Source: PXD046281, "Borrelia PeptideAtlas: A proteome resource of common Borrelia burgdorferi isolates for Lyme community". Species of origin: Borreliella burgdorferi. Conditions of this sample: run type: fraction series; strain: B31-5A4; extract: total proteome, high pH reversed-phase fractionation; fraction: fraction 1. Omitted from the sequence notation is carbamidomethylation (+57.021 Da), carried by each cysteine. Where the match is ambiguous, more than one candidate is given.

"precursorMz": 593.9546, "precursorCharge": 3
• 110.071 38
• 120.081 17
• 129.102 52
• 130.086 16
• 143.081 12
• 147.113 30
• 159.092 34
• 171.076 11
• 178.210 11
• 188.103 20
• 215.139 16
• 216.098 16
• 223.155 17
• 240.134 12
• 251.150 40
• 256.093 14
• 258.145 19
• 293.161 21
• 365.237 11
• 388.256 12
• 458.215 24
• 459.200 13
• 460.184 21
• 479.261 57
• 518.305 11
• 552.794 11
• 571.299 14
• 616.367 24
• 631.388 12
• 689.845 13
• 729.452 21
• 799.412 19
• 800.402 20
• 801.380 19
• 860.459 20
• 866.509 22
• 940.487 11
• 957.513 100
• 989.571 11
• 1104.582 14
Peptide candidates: none found